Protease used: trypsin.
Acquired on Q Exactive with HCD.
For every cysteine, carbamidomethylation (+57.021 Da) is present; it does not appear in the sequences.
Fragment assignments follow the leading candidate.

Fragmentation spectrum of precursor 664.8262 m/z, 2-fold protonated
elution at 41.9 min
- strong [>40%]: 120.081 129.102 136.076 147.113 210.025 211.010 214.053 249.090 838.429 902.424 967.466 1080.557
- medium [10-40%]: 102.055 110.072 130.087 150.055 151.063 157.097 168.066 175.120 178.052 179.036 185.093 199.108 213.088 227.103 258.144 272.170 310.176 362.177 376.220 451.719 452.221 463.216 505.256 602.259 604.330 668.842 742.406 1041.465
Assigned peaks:
147.113 y1 +K
376.220 y3 +TQ
505.256 y4 +E
604.330 y5 +V
838.429 y7 +SF
967.466 y8 +E
1080.557 y9 +L
249.090 b2 +TM[Oxidation]
362.177 b3 +L
129.102 y1-H2O
130.087 y1-NH3
258.144 y2-NH3
185.093 b2-CH4SO
463.216 ESFV internal
102.055 immonium E
120.081 immonium F
Best candidate: TM[Oxidation]LESFVETQK (prob. 0.99)
Mods: oxidation on M2
Chemical formula: C57H93N13O21S
Matched intensity: 45%